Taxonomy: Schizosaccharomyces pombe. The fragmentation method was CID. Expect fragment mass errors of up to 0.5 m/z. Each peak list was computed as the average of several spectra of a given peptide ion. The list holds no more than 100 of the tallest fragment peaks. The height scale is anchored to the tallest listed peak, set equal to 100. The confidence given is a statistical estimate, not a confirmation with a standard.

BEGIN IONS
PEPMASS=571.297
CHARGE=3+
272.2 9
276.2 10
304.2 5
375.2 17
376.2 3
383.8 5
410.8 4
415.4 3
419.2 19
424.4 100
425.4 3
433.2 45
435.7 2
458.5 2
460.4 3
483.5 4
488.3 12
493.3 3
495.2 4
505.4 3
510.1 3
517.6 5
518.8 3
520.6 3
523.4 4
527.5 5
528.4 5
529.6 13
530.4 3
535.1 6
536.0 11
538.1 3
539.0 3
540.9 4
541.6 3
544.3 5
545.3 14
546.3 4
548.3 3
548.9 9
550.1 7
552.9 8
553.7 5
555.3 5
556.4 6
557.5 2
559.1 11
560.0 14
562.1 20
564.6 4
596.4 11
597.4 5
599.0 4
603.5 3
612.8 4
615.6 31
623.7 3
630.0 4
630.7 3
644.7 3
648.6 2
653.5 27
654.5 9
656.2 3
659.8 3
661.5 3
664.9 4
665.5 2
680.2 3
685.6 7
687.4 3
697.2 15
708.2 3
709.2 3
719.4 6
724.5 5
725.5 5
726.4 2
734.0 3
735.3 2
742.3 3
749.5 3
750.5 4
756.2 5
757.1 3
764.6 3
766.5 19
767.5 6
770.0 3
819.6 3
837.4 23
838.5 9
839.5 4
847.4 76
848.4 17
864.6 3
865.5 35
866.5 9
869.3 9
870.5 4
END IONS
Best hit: SIGHVSNAVPFDIEAR (very high)
Elemental formula: C75H118N22O24; Theoretical neutral mass: 1710.8689 Da; Organism: Schizosaccharomyces pombe; Residues whose order the peaks leave open: S1-A8, P10-D12, E14-R16
Ion assignments: y3 at 375.2; y4 at 488.3; y7 at 847.4; b8 at 766.5; b9 at 865.5; b9++ at 433.2; y7++ or b9-H2O++ at 424.4; y3 isotope at 376.2; b8 isotope at 767.5; y7 isotope at 848.4; b9 isotope at 866.5